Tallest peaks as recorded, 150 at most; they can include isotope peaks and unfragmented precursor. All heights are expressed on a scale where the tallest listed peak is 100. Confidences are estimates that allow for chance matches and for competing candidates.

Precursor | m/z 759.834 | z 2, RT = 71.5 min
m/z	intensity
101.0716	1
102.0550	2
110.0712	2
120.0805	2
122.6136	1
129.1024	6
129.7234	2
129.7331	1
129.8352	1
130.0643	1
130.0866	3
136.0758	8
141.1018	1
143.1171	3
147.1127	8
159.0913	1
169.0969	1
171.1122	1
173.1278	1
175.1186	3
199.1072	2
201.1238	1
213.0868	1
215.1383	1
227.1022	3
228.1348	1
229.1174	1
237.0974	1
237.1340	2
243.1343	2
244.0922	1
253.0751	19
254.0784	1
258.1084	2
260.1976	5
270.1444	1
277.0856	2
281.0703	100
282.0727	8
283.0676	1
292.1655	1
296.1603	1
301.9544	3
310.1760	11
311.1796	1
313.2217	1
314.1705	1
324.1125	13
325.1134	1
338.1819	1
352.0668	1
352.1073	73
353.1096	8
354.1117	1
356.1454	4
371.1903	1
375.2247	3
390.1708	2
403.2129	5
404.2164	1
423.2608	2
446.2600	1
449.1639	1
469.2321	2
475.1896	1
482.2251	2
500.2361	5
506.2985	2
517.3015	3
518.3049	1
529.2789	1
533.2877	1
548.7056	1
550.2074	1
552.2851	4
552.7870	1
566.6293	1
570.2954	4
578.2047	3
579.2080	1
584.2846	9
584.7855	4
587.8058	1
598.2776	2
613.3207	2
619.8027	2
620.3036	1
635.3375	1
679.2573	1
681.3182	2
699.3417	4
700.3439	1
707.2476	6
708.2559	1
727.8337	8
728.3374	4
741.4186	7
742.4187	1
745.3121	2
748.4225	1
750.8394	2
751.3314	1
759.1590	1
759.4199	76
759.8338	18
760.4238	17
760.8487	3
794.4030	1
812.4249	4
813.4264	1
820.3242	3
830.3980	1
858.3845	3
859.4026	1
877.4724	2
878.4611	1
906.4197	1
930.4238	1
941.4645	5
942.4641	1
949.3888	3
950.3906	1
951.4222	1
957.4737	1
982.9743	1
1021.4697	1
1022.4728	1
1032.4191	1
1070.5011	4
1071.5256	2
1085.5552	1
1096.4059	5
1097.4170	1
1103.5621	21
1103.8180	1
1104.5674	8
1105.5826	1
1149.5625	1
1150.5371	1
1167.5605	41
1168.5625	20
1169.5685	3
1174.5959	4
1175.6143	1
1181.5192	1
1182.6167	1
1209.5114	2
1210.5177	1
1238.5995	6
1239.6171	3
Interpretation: C[Pyro-carbamidomethyl]HAPEEIEM[Oxidation]IYK
ID confidence: more likely than not
Observed mass: 1517.653 Da
Labelled peaks:
immonium E: 102.0550
immonium H: 110.0712
y1-H2O: 129.1024
y1-NH3: 130.0866
immonium Y: 136.0758
internal AP-CO: 141.1018
y1: 147.1127
internal AP: 169.0969
internal PE-CO: 199.1072
internal EI-CO: 215.1383
internal PE: 227.1022
internal EI: 243.1343
a2: 253.0751
a2 13C: 254.0784
internal EM[Oxidation]: 277.0856
b2: 281.0703
b2 13C: 282.0727
y2-H2O: 292.1655
y2: 310.1760
y2 13C: 311.1796
a3: 324.1125
a3 13C: 325.1134
b3: 352.1073
b3 13C: 353.1096
b3 13C2: 354.1117
internal PEE: 356.1454
internal IEM[Oxidation]: 390.1708
y3: 423.2608
b4: 449.1639
internal PEEI: 469.2321
b8++: 475.1896
y4-CH4SO: 506.2985
b9++: 548.7056
a5: 550.2074
y4-H2O: 552.2851
y4: 570.2954
b5: 578.2047
b5 13C: 579.2080
y9++: 584.2846
y9++ 13C: 584.7855
y10-CH4SO++: 587.8058
y10++: 619.8027
y10++ 13C: 620.3036
y5-CH4SO: 635.3375
y5: 699.3417
y5 13C: 700.3439
b6: 707.2476
b6 13C: 708.2559
precursor-CH4SO++: 727.8337
precursor-CH4SO++ 13C: 728.3374
internal PEEIEM[Oxidation]: 745.3121
y6-CH4SO: 748.4225
precursor++: 759.8338
y6: 812.4249
y6 13C: 813.4264
b7: 820.3242
y7-CH4SO: 877.4724
y7: 941.4645
y7 13C: 942.4641
y8: 1070.5011
b9: 1096.4059
b9 13C: 1097.4170
y9-CH4SO: 1103.5621
y9-CH4SO 13C: 1104.5674
y9-NH3: 1150.5371
y9: 1167.5605
y9 13C: 1168.5625
y9 13C2: 1169.5685
y10-CH4SO: 1174.5959
y10: 1238.5995

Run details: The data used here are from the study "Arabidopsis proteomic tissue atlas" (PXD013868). Sample from Arabidopsis thaliana. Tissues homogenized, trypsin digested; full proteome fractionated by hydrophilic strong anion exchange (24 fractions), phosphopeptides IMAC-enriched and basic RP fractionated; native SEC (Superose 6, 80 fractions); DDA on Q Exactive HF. Sample conditions: strain: Columbia-0; genotype: wild type. Proteins were subjected to digestion with trypsin. Run on Q Exactive HF, fragmented with HCD.